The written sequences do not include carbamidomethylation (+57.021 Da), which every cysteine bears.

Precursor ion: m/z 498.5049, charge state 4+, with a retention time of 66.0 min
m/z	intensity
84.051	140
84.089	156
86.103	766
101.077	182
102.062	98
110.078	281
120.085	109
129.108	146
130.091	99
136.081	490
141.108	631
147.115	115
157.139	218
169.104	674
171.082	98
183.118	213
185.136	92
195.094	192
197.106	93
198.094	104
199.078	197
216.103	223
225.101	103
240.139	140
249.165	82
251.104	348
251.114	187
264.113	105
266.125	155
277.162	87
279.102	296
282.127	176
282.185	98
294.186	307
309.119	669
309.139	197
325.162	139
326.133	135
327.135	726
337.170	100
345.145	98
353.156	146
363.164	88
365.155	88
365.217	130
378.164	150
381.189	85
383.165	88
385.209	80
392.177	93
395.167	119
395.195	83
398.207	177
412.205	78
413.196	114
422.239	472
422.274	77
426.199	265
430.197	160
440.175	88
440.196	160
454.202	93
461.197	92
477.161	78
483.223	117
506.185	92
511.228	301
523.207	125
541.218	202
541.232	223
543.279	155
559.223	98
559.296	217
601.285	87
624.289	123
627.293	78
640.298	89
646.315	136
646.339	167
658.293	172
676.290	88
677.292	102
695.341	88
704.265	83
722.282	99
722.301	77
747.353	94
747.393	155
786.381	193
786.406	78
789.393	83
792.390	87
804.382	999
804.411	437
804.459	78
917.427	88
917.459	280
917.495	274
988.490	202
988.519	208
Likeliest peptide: ESQVDYLAPAIGTSHGAFK - 99%
Mods: none
Formula: C89H135N23O29
Precursor mass error: +5.5 ppm
Protein match: Fructose-bisphosphate aldolase (fba, P56109)
Position in protein: 166-184
Protein's organism: Helicobacter pylori
Order not shown by the fragments: E1-Q3, V4-D5, L7-A8
Fragment matches: 327.14 is b3-H2O | 422.24 is y4 | 804.41 is y8 | 294.19 is y2 | 917.50 is y9 | 426.20 is b4-H2O | 559.30 is y5 | 183.12 is y3²⁺ | 988.52 is y10 | 541.22 is b5-H2O | 199.08 is b2-H2O | 786.38 is y8-H2O | 282.13 is internal-SHG | 646.34 is y6 | 430.20 is internal-SQVD | 543.28 is y11²⁺ | 266.13 is internal-HGA | 747.39 is y7 | 378.16 is internal-VDY | 353.16 is internal-SHGA | 240.14 is internal-APA | 365.22 is y3 | 147.12 is y1 | 413.20 is internal-HGAF | 120.09 is imm(F) | 264.11 is internal-SHG-H2O | 130.09 is y1-NH3 | 282.19 is internal-LAP | 345.15 is b3 | 559.22 is b5 | 383.17 is internal-GTSH | 277.16 is y2-NH3 | 704.27 is b6-H2O | 722.30 is b6

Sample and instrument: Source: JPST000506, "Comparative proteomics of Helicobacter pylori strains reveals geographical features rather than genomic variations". Sample conditions: organism: Helicobacter pylori. Cleavage enzyme: trypsin.